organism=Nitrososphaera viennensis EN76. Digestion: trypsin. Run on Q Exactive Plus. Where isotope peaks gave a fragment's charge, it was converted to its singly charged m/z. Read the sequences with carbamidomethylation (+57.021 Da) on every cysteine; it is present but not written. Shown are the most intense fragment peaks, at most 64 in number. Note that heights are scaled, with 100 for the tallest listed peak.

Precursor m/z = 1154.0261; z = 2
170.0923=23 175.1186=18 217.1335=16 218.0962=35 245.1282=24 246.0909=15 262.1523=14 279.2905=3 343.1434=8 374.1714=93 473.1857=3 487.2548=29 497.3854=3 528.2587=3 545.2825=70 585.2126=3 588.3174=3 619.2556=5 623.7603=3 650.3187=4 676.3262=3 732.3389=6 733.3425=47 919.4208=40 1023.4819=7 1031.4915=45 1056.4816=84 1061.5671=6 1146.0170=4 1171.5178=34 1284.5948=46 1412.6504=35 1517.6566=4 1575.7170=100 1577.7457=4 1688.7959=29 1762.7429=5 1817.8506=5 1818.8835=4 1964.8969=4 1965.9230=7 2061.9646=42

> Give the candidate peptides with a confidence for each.
NMPFEIYQLDHWGMPWSR (99%)

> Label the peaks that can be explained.
175.1186,y1
262.1523,y2
545.2825,y4
676.3262,y5
733.3425,y6
919.4208,y7
1056.4816,y8
1171.5178,y9
1284.5948,y10
1412.6504,y11
1575.7170,y12
1688.7959,y13
1817.8506,y14
1964.8969,y15
2061.9646,y16
1031.4915,y16 2+
246.0909,b2
343.1434,b3
619.2556,b5
732.3389,b6
245.1282,y2-NH3
528.2587,y4-NH3
473.1857,b4-NH3
218.0962,a2
374.1714,internal-PFE
487.2548,internal-PFEI
650.3187,internal-PFEIY

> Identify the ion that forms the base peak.
The annotation at m/z 1575.7170 is y12, which stands for the last 12 residues (YQLDHWGMPWSR), charge 1+.

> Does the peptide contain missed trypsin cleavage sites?
The peptide contains none.

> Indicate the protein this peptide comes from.
succinate dehydrogenase (sdhA, A0A060HMQ1), residues 92 to 109.

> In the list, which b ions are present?
b2, b3, b5 and b6.